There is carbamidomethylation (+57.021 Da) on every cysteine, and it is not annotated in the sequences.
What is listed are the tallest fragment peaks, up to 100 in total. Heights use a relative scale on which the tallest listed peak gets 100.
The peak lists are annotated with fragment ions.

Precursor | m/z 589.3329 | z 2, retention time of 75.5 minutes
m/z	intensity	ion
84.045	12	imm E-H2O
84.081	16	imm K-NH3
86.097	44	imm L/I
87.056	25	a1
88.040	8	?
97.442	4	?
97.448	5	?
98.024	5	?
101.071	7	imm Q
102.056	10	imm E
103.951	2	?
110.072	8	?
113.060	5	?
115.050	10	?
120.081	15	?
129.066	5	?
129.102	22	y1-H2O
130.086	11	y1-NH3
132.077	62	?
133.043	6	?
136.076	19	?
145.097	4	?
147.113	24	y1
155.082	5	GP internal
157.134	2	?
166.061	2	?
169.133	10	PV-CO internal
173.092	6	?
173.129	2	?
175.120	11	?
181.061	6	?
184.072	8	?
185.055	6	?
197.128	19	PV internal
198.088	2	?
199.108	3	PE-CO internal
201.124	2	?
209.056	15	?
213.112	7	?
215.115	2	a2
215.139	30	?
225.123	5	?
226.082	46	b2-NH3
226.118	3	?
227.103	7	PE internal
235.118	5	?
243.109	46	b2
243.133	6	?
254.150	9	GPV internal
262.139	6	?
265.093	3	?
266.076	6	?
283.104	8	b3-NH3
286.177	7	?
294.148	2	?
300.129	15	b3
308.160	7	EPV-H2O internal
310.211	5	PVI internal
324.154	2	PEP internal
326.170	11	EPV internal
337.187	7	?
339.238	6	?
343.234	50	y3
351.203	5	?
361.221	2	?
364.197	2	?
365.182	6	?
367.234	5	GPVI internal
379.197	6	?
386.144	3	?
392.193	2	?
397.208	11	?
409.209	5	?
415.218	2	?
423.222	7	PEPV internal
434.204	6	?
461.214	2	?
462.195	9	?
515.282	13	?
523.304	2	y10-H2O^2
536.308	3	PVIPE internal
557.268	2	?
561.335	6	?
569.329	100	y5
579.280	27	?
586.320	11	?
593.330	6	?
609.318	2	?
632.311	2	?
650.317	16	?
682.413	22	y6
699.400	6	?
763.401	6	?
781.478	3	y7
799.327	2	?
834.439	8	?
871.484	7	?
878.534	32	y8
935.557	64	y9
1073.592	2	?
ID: NQGPVIPEPVK
Chance of being right: 99%
Next best: none close
Modified residues: none | Elemental formula: C53H88N14O16 | Calculated mass: 1176.6503 Da | Intensity explained: 57% | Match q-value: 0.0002 | Measured neutral mass: 1176.651 Da | Order not fixed by the main ion series: N1-Q2, P7-E8, P9-V10
Likely co-fragmented peptide: EITALAPSTM[+15.9949]K (2+, m/z 589.31): b2 243.133, y2 294.148, b4 415.218, y5 579.280, y6 650.317, y7 763.401, y8 834.439

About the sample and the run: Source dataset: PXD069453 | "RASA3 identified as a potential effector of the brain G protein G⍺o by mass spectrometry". The origin of the sample is Mus musculus. The sample: material: whole brain lysate immunoprecipitate; treatment: anti-Gαo IP, GTPγS; dose: 100 µM nucleotide; extract: gel plug in-gel tryptic digest. Digestion: trypsin. The instrument was Q Exactive Plus, and the fragmentation method was HCD.